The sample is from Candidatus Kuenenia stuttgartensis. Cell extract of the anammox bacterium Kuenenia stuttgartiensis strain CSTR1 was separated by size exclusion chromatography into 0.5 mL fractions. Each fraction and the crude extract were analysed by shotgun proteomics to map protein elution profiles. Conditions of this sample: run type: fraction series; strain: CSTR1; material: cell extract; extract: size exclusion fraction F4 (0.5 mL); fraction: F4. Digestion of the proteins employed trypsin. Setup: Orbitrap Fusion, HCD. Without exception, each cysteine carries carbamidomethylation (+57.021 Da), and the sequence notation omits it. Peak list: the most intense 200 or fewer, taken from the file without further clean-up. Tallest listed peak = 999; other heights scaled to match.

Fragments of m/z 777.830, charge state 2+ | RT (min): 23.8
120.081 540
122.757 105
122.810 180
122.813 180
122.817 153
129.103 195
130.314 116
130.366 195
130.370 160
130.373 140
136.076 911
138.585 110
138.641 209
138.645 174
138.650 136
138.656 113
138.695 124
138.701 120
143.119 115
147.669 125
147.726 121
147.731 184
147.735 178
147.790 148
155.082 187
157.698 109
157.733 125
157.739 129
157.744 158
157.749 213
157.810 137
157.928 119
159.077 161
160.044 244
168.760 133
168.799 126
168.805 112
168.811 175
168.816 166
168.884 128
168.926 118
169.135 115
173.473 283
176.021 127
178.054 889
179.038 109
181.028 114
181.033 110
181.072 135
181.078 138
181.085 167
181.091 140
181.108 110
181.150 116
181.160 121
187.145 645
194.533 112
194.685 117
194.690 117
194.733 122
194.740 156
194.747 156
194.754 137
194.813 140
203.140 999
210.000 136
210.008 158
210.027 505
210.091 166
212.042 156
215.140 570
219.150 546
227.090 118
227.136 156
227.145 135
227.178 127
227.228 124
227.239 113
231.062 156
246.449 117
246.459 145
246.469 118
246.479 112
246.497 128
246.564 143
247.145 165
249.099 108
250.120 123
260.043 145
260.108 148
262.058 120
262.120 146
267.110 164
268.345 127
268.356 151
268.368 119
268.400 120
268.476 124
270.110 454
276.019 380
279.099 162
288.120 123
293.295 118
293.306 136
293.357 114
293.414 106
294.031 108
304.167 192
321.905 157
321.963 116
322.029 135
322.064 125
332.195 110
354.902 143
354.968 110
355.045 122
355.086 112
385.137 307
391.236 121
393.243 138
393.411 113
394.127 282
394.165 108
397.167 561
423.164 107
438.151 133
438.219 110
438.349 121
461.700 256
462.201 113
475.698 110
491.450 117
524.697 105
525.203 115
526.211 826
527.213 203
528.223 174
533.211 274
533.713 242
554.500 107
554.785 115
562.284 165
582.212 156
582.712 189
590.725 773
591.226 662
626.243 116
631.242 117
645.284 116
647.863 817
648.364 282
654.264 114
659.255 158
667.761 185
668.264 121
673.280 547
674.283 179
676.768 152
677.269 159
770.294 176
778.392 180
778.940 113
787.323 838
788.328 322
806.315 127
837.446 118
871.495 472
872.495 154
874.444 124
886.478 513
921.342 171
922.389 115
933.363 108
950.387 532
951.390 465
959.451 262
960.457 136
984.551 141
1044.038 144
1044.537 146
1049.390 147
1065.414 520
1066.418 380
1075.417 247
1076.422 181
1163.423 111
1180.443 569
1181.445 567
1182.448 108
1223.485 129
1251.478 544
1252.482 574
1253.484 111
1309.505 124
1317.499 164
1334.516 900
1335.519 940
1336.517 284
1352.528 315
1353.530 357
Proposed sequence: MQHEFNYDDATLA
Confidence: 99%
Molecular formula: C67H95N17O24S
Theoretical neutral mass: 1553.6457 Da
Bonds covered: 10 of 12
Taxon: Kuenenia stuttgartiensis
Neutral mass: 1553.645 Da
Residues the ladder does not order: M1-Q2, L12-A13
What each peak is: 203.140 (y2); 1335.519 (b11-H2O iso1); 136.076 (imm Y); 1334.516 (b11-H2O); 787.323 (b6); 526.211 (b4); 590.725 (b9++); 591.226 (b9++ iso1); 1252.482 (b10 iso1); 1180.443 (b9); 1181.445 (b9 iso1); 397.167 (b3); 673.280 (b5); 1251.478 (b10); 120.081 (imm F); 950.387 (b7); 1065.414 (b8); 951.390 (b7 iso1); 270.110 (int DAT-H2O); 1066.418 (b8 iso1); 1353.530 (b11 iso1); 788.328 (b6 iso1); 1352.528 (b11); 1336.517 (b11-H2O iso2); 394.127 (int YDD); 533.211 (b8++); 533.713 (b8++ iso1); 527.213 (b4 iso1); 582.712 (b9-NH3++ iso1); 667.761 (b11-H2O++); 674.283 (b5 iso1); 770.294 (b6-NH3); 528.223 (int HEFN); 677.269 (b11++ iso1); 582.212 (b9-NH3++); 676.768 (b11++); 260.108 (b2); 1223.485 (a10); 288.120 (int DAT); 668.264 (b11-H2O++ iso1); 645.284 (a5); 626.243 (b10++); 922.389 (a7); 525.203 (b8-NH3++ iso1); 1253.484 (b10 iso2); 1163.423 (b9-NH3); 475.698 (b7++); 1182.448 (b9 iso2); 394.165 (b6++); 933.363 (b7-NH3); 524.697 (b8-NH3++)